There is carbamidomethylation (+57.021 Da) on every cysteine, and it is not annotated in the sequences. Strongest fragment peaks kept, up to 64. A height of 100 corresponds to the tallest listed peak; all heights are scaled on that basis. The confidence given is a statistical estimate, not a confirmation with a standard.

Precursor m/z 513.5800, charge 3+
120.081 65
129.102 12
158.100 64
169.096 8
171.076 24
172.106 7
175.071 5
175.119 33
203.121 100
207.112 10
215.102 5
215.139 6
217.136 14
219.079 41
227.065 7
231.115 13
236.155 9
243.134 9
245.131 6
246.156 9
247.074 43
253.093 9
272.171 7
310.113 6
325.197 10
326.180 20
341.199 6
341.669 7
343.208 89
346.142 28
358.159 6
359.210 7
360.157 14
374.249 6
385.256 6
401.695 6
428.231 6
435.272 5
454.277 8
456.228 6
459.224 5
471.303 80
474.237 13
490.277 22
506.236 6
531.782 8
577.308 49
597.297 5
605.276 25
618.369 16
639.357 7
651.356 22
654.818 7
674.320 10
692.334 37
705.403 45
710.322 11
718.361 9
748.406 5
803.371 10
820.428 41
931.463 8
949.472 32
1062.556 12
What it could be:
- KMVDMLQ[+0.9840]DSFPAR [90%]
- KMVDMLQDSFPAR as its M+1 isotope [5%]
Chemical formula: C66H107N17O21S2
Share of listed intensity explained: 39%
Source protein: Retinaldehyde-binding protein 1 (RLBP1, P12271)
Position in protein: 222-234
Protein's organism: Homo sapiens
Order not fixed by the main ion series: K1-V3
Ions assigned (top candidate): 175.119 y1 +R, 246.156 y2 +A, 343.208 y3 +P, 172.106 y3^2, 490.277 y4 +F, 577.308 y5 +S, 692.334 y6 +D, 359.210 b3 +KMV, 474.237 b4 +D, 605.276 b5 +M, 718.361 b6 +L, 325.197 y3-H2O, 326.180 y3-NH3, 674.320 y6-H2O, 803.371 y7-H2O, 459.224 y8-NH3^2, 341.199 b3-H2O, 456.228 b4-H2O, 346.142 int MVD, 358.159 int LQ[+0.9840]D, 360.157 int DML, 120.081 Imm-F

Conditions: The sample was prepared from Homo sapiens. Digestion of the proteins employed trypsin. Fragmentation technique: HCD.